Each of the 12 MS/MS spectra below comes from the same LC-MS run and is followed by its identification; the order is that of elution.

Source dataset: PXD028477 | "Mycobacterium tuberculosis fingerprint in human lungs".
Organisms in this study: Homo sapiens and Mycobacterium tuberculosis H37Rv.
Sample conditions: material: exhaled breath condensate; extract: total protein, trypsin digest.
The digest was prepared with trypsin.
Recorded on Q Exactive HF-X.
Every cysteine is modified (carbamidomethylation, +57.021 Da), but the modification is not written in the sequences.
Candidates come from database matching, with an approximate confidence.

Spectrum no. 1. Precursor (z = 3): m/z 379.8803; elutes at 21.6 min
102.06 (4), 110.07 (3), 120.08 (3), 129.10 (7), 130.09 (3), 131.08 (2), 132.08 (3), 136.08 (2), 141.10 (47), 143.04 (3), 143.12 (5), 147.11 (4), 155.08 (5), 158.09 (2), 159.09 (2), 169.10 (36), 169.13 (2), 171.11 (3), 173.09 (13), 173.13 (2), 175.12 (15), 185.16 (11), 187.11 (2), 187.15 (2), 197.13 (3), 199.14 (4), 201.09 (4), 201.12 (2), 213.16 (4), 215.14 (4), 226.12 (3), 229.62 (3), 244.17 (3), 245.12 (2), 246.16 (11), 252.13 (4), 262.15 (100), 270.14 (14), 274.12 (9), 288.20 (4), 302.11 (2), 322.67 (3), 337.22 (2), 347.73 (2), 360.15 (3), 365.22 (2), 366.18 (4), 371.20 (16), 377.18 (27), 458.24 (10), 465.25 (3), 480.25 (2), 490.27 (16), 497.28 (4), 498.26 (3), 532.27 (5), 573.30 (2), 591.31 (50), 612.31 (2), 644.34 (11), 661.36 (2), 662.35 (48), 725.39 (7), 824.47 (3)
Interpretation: AEIVLDHVNK
Estimated confidence: good, 90%
Calculated mass: 1136.6190 Da
Precursor mass error: +0.1 ppm
Explained intensity: 9%
Cleavages seen: 7 of 9
From protein: Trehalose import ATP-binding protein SugC (sugC, P9WQI3)
Position in protein: 2-11
Protein's organism: Mycobacterium tuberculosis
Residues whose order the peaks leave open: A1-E2, H7-V8
Peaks accounted for:
* 102.06 = imm E
* 110.07 = imm H
* 129.10 = y1-H2O
* 130.09 = y1-NH3
* 131.08 = y2^2
* 147.11 = y1
* 173.09 = a2
* 201.09 = b2
* 497.28 = y4
* 612.31 = y5
* 725.39 = y6
* 824.47 = y7

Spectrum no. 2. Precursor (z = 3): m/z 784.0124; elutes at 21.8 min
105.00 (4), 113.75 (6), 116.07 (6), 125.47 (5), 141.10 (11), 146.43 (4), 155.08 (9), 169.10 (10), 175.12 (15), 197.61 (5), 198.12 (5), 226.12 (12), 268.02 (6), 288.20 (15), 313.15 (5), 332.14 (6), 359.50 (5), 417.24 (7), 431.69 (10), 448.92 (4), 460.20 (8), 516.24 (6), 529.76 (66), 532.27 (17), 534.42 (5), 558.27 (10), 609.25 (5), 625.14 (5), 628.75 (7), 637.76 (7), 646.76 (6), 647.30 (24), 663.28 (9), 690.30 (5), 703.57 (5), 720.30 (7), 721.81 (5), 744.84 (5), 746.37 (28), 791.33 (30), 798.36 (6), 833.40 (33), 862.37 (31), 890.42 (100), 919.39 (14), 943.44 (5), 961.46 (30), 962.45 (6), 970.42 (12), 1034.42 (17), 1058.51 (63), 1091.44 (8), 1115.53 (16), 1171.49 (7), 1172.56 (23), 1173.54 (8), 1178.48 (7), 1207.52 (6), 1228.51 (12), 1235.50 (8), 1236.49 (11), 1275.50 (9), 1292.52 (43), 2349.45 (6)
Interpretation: RTEEM[Oxidation]GAAGDGSGGPAGSVDDEIR
Estimated confidence: firm, 99%
Calculated mass: 2349.0139 Da
Precursor mass error: +0.6 ppm
Explained intensity: 86%
Cleavages seen: 20 of 23
From protein: GCN5-related N-acetyltransferase (Rv0730, I6XW38)
Position in protein: 131-154
Protein's organism: Mycobacterium tuberculosis
Residues whose order the peaks leave open: R1-E4
Peaks accounted for:
* 141.10 = internal PA-CO
* 155.08 = internal GP
* 169.10 = internal PA
* 175.12 = y1
* 226.12 = internal GPA
* 288.20 = y2
* 313.15 = internal PAGS
* 332.14 = b5^2
* 417.24 = y3
* 431.69 = b8^2
* 460.20 = b9^2
* 516.24 = b4
* 529.76 = y10^2
* 532.27 = y4
* 558.27 = y11^2
* 609.25 = b13-H2O^2
* 637.76 = b14-H2O^2
* 646.76 = b14^2
* 647.30 = y5
* 663.28 = b5
* 720.30 = b6
* 721.81 = b16-H2O^2
* 744.84 = y16^2
* 746.37 = y6
* 791.33 = b7
* 833.40 = y7
* 862.37 = b8
* 890.42 = y8
* 919.39 = b9
* 943.44 = y9-H2O
* 961.46 = y9
* 970.42 = b10-CH4SO
* 1034.42 = b10
* 1058.51 = y10
* 1091.44 = b11
* 1115.53 = y11
* 1172.56 = y12
* 1178.48 = b12
* 1228.51 = b14-CH4SO
* 1235.50 = b13
* 1275.50 = b14-NH3
* 1292.52 = b14

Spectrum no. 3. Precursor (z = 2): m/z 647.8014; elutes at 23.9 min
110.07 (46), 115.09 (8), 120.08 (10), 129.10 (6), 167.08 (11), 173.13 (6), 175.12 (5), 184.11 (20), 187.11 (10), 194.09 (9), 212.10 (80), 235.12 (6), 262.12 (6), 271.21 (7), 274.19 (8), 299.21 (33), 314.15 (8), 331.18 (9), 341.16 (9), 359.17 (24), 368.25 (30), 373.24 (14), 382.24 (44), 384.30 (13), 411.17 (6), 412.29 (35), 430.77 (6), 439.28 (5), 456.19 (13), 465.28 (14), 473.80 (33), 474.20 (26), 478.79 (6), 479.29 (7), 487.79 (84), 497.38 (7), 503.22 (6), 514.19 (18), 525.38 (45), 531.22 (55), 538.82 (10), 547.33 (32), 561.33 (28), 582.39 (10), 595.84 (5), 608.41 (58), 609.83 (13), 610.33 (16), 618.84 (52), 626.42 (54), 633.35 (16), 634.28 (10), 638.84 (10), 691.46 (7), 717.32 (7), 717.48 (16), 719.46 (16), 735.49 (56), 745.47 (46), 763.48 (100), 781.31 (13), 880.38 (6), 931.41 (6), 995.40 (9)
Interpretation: VSLDVM[Oxidation]SDEQR
Estimated confidence: good, 90%
Calculated mass: 1293.5871 Da
Precursor mass error: +0.9 ppm
Explained intensity: 4%
Cleavages seen: 5 of 10
From protein: Iron-sulfur cluster carrier protein (mrp, P9WJN7)
Position in protein: 82-92
Protein's organism: Mycobacterium tuberculosis
Residues whose order the peaks leave open: V1-S2, L3-D4, S7-Q10
Peaks accounted for:
* 175.12 = y1
* 187.11 = b2
* 634.28 = y5
* 717.32 = y6-CH4SO
* 781.31 = y6
* 880.38 = y7
* 931.41 = y8-CH4SO

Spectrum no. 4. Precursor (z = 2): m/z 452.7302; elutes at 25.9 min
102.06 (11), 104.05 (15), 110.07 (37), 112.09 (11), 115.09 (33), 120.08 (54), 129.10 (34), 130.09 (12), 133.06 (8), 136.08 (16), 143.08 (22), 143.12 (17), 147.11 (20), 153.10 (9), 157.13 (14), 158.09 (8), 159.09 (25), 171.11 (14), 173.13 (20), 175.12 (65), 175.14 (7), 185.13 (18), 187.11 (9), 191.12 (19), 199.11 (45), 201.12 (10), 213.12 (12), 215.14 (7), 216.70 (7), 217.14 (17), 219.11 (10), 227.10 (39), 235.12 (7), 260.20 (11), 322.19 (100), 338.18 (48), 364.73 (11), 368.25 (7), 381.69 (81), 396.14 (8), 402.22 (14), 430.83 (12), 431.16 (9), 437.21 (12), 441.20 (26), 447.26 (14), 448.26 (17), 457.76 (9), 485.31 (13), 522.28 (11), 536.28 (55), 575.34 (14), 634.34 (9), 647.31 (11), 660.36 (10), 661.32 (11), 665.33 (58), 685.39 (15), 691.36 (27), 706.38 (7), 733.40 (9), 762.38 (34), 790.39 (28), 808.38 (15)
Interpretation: AAPEVDFR
Estimated confidence: firm, 99%
Calculated mass: 903.4450 Da
Precursor mass error: +0.9 ppm
Explained intensity: 43%
Cleavages seen: 6 of 7
From protein: Quinolinate synthase (nadA, P9WJK1)
Position in protein: 285-292
Protein's organism: Mycobacterium tuberculosis
Residues whose order the peaks leave open: none
Peaks accounted for:
* 102.06 = imm E
* 112.09 = imm R-NH3
* 115.09 = a2
* 120.08 = imm F
* 143.08 = b2
* 158.09 = y1-NH3
* 175.12 = y1
* 322.19 = y2
* 381.69 = y6^2
* 437.21 = y3
* 441.20 = internal PEVD
* 536.28 = y4
* 647.31 = y5-H2O
* 665.33 = y5
* 762.38 = y6

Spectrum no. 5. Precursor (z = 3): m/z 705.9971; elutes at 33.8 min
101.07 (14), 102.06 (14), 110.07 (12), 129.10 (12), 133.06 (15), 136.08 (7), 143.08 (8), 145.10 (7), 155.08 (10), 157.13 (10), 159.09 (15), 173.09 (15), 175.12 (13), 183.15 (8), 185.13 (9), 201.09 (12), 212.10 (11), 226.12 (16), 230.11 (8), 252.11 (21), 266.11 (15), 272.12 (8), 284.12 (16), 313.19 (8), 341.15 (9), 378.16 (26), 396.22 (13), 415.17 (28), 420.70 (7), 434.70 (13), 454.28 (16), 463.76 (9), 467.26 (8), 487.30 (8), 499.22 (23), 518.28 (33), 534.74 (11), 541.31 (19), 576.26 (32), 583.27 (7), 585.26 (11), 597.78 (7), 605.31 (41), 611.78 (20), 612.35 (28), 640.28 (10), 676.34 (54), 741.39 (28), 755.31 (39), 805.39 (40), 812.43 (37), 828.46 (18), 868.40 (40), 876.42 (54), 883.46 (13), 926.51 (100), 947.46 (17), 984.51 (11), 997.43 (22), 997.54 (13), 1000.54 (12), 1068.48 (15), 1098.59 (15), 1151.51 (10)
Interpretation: NHYPQDIEATAAEASPM[Oxidation]VR
Estimated confidence: firm, 99%
Calculated mass: 2114.9691 Da
Precursor mass error: +0.2 ppm
Explained intensity: 72%
Cleavages seen: 14 of 18
From protein: Acyl-AMP synthetase (fadD31, I6Y7V6)
Position in protein: 511-529
Protein's organism: Mycobacterium tuberculosis
Residues whose order the peaks leave open: N1-H2, P4-Q5, P16-V18
Peaks accounted for:
* 101.07 = imm Q
* 102.06 = imm E
* 110.07 = imm H
* 136.08 = imm Y
* 143.08 = internal AA
* 145.10 = internal AT-CO
* 155.08 = internal AT-H2O
* 173.09 = internal AT
* 175.12 = y1
* 201.09 = internal EA
* 226.12 = internal PQ
* 252.11 = b2
* 272.12 = internal AAE
* 341.15 = internal PQD
* 378.16 = b6^2
* 415.17 = b3
* 434.70 = b7^2
* 454.28 = y4-CH4SO
* 499.22 = b8^2
* 518.28 = y4
* 534.74 = b9^2
* 541.31 = y5-CH4SO
* 576.26 = b10-H2O^2
* 583.27 = internal PQDIE
* 585.26 = b10^2
* 605.31 = y5
* 611.78 = b11-H2O^2
* 612.35 = y6-CH4SO
* 640.28 = b5
* 676.34 = y6
* 741.39 = y7-CH4SO
* 755.31 = b6
* 805.39 = y7
* 812.43 = y8-CH4SO
* 868.40 = b7
* 876.42 = y8
* 883.46 = y9-CH4SO
* 947.46 = y9
* 984.51 = y10-CH4SO
* 997.43 = b8
* 1068.48 = b9
* 1151.51 = b10-H2O

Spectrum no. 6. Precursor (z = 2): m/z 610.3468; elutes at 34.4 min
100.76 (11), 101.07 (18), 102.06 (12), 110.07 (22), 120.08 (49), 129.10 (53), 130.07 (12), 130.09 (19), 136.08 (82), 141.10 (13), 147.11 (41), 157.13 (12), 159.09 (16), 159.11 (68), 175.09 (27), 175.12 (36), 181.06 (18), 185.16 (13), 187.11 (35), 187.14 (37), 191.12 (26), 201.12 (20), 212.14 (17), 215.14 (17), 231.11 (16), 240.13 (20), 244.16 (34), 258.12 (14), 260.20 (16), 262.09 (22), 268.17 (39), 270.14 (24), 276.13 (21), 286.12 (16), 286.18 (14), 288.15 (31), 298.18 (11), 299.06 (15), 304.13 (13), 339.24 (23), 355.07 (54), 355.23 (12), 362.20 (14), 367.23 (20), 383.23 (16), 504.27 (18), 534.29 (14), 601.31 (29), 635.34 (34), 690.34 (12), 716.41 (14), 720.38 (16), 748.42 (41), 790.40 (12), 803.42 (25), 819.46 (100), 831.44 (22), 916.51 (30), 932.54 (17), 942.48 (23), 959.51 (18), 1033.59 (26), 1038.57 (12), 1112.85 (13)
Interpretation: SVTIALTATTGGK
Estimated confidence: firm, 99%
Calculated mass: 1218.6820 Da
Precursor mass error: -2.4 ppm
Explained intensity: 37%
Cleavages seen: 8 of 12
From protein: (3R)-hydroxyacyl-ACP dehydratase subunit HadB (hadB, I6WYY7)
Position in protein: 117-129
Protein's organism: Mycobacterium tuberculosis
Residues whose order the peaks leave open: S1-V2, A8-T9, T10-G12
Peaks accounted for:
* 129.10 = y1-H2O
* 130.09 = y1-NH3
* 147.11 = y1
* 159.11 = a2
* 187.11 = b2
* 268.17 = internal TIA-H2O
* 270.14 = b3-H2O
* 286.18 = internal TIA
* 288.15 = b3
* 362.20 = y4
* 383.23 = b4-H2O
* 534.29 = y6
* 635.34 = y7
* 748.42 = y8
* 819.46 = y9
* 932.54 = y10
* 1033.59 = y11

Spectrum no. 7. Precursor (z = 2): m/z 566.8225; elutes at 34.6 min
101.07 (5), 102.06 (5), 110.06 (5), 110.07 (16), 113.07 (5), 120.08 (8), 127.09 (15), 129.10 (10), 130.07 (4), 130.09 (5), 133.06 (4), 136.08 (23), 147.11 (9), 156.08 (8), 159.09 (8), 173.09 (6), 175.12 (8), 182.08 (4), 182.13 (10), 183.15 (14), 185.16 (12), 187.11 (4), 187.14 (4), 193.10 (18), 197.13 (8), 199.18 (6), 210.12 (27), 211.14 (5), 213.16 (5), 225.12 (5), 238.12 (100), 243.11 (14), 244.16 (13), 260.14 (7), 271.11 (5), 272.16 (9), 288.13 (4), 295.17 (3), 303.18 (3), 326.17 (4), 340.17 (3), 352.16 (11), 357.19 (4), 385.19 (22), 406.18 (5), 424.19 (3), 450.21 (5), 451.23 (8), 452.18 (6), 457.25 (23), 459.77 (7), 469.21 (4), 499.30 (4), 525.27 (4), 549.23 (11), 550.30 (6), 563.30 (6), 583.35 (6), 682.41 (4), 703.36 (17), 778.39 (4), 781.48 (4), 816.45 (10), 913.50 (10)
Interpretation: DVHVVPELPK
Estimated confidence: firm, 99%
Calculated mass: 1131.6288 Da
Precursor mass error: +1.4 ppm
Explained intensity: 18%
Cleavages seen: 6 of 9
From protein: Acetyl-coenzyme A synthetase (acsA, P9WQD1)
Position in protein: 603-612
Protein's organism: Mycobacterium tuberculosis
Residues whose order the peaks leave open: D1-V2, P6-L8
Peaks accounted for:
* 102.06 = imm E
* 110.07 = imm H
* 129.10 = y1-H2O
* 130.09 = y1-NH3
* 147.11 = y1
* 187.11 = a2
* 244.16 = y2
* 352.16 = b3
* 451.23 = b4
* 459.77 = y8^2
* 550.30 = b5
* 583.35 = y5
* 682.41 = y6
* 781.48 = y7

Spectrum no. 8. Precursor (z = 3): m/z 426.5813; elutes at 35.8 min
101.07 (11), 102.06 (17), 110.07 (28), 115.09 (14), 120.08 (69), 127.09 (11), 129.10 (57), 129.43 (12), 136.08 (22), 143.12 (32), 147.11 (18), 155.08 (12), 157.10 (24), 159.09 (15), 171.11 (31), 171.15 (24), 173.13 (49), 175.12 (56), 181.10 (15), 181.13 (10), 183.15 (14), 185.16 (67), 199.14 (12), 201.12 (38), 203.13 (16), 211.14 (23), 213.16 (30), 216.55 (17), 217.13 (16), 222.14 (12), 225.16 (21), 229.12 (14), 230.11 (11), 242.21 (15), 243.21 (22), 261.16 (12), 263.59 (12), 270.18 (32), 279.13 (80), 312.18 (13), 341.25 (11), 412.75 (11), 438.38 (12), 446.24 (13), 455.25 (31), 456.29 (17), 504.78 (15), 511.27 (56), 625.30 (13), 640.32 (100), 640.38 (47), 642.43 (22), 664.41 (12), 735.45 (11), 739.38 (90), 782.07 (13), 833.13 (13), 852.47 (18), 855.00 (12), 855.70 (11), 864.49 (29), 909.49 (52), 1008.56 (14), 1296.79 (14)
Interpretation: LGVVGLVEAQHR
Estimated confidence: firm, 99%
Calculated mass: 1276.7252 Da
Precursor mass error: -2.4 ppm
Explained intensity: 37%
Cleavages seen: 9 of 11
From protein: Uncharacterized protein Rv2567 (Rv2567, P9WL97)
Position in protein: 333-344
Protein's organism: Mycobacterium tuberculosis
Residues whose order the peaks leave open: L1-G2, A9-Q10
Peaks accounted for:
* 101.07 = imm Q
* 102.06 = imm E
* 110.07 = imm H
* 143.12 = a2
* 171.11 = b2
* 175.12 = y1
* 270.18 = b3
* 312.18 = y2
* 446.24 = y8-H2O^2
* 455.25 = y8^2
* 504.78 = y9^2
* 511.27 = y4
* 640.32 = y5
* 739.38 = y6
* 852.47 = y7
* 909.49 = y8
* 1008.56 = y9

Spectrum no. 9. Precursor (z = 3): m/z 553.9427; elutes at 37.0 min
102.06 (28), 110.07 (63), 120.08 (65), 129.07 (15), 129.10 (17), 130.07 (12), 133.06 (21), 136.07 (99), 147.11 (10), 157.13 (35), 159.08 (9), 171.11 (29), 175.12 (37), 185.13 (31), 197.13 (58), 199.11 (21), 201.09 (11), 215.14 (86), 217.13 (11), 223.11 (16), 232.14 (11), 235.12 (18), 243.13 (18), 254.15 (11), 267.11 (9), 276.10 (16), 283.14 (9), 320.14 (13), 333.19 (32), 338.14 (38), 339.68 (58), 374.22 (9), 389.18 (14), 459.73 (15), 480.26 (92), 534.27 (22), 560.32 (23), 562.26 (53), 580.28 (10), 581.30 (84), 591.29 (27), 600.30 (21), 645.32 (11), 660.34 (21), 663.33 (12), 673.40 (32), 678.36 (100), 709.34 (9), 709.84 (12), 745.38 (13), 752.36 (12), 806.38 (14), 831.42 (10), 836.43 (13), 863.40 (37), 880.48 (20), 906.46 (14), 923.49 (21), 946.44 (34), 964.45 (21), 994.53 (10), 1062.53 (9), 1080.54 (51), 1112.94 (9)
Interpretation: EIAEHPFGTPTFTGR
Estimated confidence: firm, 99%
Calculated mass: 1658.8053 Da
Precursor mass error: +0.6 ppm
Explained intensity: 64%
Cleavages seen: 8 of 14
From protein: Protein Rv2993c (Rv2993c, I6Y276)
Position in protein: 31-45
Protein's organism: Mycobacterium tuberculosis
Residues whose order the peaks leave open: E1-I2, A3-H5, P6-T9
Peaks accounted for:
* 102.06 = a1
* 110.07 = imm H
* 120.08 = imm F
* 157.13 = internal IA-CO
* 159.08 = internal GT
* 171.11 = internal TP-CO
* 175.12 = y1
* 185.13 = internal IA
* 199.11 = internal TP
* 201.09 = internal AE
* 215.14 = a2
* 232.14 = y2
* 235.12 = internal HP
* 243.13 = b2
* 267.11 = internal EH
* 320.14 = internal AEH-H2O
* 333.19 = y3
* 338.14 = internal AEH
* 339.68 = y6^2
* 480.26 = y4
* 562.26 = b5-H2O
* 581.30 = y5
* 600.30 = y11-H2O^2
* 660.34 = y6-H2O
* 678.36 = y6
* 709.34 = y13^2
* 709.84 = y13^2 iso1
* 806.38 = b7-H2O
* 863.40 = b8-H2O
* 964.45 = b9-H2O
* 1062.53 = y10-H2O
* 1080.54 = y10

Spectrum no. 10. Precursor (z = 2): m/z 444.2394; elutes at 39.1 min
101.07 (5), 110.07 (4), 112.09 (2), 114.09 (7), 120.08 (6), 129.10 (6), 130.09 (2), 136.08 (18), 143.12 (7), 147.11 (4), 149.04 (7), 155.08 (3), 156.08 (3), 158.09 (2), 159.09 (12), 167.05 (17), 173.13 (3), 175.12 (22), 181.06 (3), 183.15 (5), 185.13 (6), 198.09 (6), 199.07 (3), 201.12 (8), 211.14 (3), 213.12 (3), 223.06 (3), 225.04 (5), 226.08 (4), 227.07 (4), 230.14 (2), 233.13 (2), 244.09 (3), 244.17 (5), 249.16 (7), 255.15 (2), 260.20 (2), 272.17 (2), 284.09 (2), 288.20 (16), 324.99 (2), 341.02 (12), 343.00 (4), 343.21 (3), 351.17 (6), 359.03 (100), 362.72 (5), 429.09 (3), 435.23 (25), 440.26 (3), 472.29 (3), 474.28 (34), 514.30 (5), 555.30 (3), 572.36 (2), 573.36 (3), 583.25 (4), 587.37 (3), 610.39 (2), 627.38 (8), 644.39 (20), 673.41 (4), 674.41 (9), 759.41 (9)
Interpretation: QDGLWLR
Estimated confidence: firm, 99%
Calculated mass: 886.4661 Da
Precursor mass error: -2.1 ppm
Explained intensity: 34%
Cleavages seen: 6 of 6
From protein: N-acetyltransferase Eis (eis, P9WFK7)
Position in protein: 291-297
Protein's organism: Mycobacterium tuberculosis
Residues whose order the peaks leave open: none
Peaks accounted for:
* 101.07 = a1
* 112.09 = imm R-NH3
* 158.09 = y1-NH3
* 159.09 = imm W
* 175.12 = y1
* 226.08 = b2-H2O
* 227.07 = b2-NH3
* 244.09 = b2
* 284.09 = b3-NH3
* 288.20 = y2
* 435.23 = p-H2O^2
* 474.28 = y3
* 583.25 = b5-NH3
* 587.37 = y4
* 644.39 = y5
* 759.41 = y6

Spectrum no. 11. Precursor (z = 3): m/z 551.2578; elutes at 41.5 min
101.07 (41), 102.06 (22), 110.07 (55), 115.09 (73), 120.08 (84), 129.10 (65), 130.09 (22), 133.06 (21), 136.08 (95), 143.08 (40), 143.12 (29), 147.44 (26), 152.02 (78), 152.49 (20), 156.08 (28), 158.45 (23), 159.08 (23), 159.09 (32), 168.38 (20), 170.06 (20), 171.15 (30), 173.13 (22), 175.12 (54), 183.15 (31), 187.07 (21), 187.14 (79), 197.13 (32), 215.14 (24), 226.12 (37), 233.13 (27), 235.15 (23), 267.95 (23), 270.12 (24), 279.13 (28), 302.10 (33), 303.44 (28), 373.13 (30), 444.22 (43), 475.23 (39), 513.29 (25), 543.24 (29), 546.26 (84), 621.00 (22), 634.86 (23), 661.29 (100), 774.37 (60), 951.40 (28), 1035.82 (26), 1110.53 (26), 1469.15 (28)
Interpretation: AADDAVYTALDANADR
Estimated confidence: firm, 99%
Calculated mass: 1650.7485 Da
Precursor mass error: +1.8 ppm
Explained intensity: 34%
Cleavages seen: 8 of 15
From protein: Glutamate-1-semialdehyde 2,1-aminomutase (hemL, P9WMN9)
Position in protein: 346-361
Protein's organism: Mycobacterium tuberculosis
Residues whose order the peaks leave open: A5-V6, Y7-A9, N13-D15
Peaks accounted for:
* 115.09 = a2
* 136.08 = imm Y
* 143.08 = b2
* 175.12 = y1
* 302.10 = internal ADD
* 373.13 = b4
* 475.23 = y4
* 543.24 = b6
* 546.26 = y5
* 661.29 = y6
* 774.37 = y7

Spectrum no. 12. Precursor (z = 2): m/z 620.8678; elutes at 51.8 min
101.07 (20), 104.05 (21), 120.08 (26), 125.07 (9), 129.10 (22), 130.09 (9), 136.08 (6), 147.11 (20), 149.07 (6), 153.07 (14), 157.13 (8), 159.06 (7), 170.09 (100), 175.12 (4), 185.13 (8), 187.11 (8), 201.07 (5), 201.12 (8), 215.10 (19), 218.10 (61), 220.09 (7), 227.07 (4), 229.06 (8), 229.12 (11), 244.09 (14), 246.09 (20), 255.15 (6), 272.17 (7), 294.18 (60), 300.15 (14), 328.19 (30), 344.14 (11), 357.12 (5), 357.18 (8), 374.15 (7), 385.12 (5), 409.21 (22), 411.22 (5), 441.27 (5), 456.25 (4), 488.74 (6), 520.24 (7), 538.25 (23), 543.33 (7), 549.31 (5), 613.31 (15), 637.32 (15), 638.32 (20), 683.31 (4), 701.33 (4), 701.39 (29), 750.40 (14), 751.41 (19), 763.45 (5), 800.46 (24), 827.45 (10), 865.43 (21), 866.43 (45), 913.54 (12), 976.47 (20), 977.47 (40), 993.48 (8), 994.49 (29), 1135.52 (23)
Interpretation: DVLLVSAGTIPR
Estimated confidence: good, 90%
Calculated mass: 1239.7187 Da
Precursor mass error: +1.9 ppm
Explained intensity: 14%
Cleavages seen: 7 of 11
From protein: Long-chain-fatty-acid--AMP ligase FadD32 (fadD32, O53580)
Position in protein: 592-603
Protein's organism: Mycobacterium tuberculosis
Residues whose order the peaks leave open: D1-V2, S6-A7, G8-I10
Peaks accounted for:
* 175.12 = y1
* 187.11 = a2
* 215.10 = b2
* 255.15 = y2-NH3
* 272.17 = y2
* 328.19 = b3
* 441.27 = b4
* 543.33 = y5
* 701.39 = y7
* 800.46 = y8
* 913.54 = y9
Probably mixed in: NMQDLVEDFK, charge 2, m/z 619.79; its peaks: y1 147.11, b2 246.09, y2 294.18, b3 374.15, y3 409.21, y4 538.25, y5 637.32, b6 701.33, y6 750.40, y7 865.43, y8 993.48